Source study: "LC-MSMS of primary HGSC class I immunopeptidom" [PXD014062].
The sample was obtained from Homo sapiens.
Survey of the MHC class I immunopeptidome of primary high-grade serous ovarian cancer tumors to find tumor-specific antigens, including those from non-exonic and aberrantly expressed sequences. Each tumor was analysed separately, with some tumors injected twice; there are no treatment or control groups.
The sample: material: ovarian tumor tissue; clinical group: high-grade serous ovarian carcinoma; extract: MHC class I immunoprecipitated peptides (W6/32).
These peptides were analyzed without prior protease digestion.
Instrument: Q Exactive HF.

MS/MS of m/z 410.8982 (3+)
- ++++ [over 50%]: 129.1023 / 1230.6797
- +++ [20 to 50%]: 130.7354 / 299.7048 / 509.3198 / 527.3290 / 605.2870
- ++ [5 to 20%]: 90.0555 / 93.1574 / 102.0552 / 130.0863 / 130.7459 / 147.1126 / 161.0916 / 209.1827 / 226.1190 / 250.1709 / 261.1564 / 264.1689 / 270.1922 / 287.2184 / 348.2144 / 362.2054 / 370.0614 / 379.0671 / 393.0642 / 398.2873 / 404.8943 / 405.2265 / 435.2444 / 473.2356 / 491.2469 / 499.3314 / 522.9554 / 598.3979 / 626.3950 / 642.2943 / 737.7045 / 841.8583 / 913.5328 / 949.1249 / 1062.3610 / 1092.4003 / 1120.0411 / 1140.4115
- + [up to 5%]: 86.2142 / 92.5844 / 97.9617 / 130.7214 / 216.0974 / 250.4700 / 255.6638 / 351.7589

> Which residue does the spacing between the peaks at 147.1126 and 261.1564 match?
The gap comes to 114.0438. The residue that fits is asparagine (N), residue mass 114.0429.

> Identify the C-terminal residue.
K, lysine.

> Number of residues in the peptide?
Length: 10 residues.

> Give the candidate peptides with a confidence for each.
RIKEVNETNK
Certainty: 0.99

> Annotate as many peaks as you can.
E immonium = 102.0552; y1-H2O = 129.1023; y1-NH3 = 130.0863; y1 = 147.1126; y2 = 261.1564; b4 2+ = 264.1689; b2 = 270.1922; y3 = 362.2054; b3 = 398.2873; precursor-H2O 3+ = 404.8943; precursor-NH3 3+ = 405.2265; b7 2+ = 435.2444; y4-H2O = 473.2356; y4 = 491.2469; a4 = 499.3314; b4-H2O = 509.3198; b4 = 527.3290; y5 = 605.2870; b5 = 626.3950; precursor = 1230.6797

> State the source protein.
E3 ubiquitin-protein ligase TRIM33 (TRIM33, Q9UPN9), residues 347 to 356.

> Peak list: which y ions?
y1, y2, y3, y4 and y5.